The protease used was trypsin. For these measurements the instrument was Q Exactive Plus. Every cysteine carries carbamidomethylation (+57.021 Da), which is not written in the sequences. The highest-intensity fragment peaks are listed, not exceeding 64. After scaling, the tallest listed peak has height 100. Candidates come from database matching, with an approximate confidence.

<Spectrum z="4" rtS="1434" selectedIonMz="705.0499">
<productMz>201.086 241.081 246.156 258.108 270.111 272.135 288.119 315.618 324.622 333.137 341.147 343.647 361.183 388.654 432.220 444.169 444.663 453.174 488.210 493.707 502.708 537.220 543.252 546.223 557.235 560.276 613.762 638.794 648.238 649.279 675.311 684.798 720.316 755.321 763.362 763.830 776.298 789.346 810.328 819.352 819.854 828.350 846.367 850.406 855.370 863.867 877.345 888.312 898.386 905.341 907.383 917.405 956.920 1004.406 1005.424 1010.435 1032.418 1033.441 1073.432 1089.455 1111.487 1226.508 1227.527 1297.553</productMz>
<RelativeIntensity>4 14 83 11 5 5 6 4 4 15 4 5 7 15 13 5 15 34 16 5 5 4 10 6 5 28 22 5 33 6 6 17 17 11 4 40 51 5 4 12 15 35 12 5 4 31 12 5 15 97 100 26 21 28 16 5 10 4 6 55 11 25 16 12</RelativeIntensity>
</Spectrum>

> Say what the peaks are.
y19++ at 907.383, b7 at 905.341, y2 at 246.156, y11 at 1089.455, b6 at 776.298, y16++ at 763.830, y17++ at 828.350, b7++ at 453.174, b5 at 648.238, y18++ at 863.867, b8 at 1004.406, y5 at 560.276, y9 at 917.405, y12 at 1226.508, y12++ at 613.762, y20++ at 956.920, y15++ at 720.316, y14++ at 684.798, b4 at 488.210, y19-H2O++ at 898.386, b7-NH3++ at 444.663, b6++ at 388.654, y17-H2O++ isotope at 819.854, y4 at 432.220, y17-H2O++ at 819.352, y8 at 846.367, a7 at 877.345, y13 at 1297.553, internal QE at 258.108, y16-NH3++ at 755.321, y5-NH3 at 543.252, y3 at 361.183, y13++ at 649.279, internal SAE at 288.119, b9-H2O at 1073.432, y6 at 675.311, b9++ at 546.223, b7-NH3 at 888.312, b2 at 272.135, y7 at 789.346, b8++ at 502.708, b8-H2O++ at 493.707, b7-H2O++ at 444.169, b9-H2O++ at 537.220, b5-H2O++ at 315.618, b5++ at 324.622, internal AE at 201.086

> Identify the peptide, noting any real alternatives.
DRESCQEVSAESAAAHGDAGNDQADAR, 99%

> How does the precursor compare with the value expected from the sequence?
With a calculated m/z of 705.0486, the error comes to +1.9 ppm.

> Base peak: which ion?
The peak at m/z 907.383 belongs to y19++, i.e. the last 19 residues (SAESAAAHGDAGNDQADAR), charge 2+.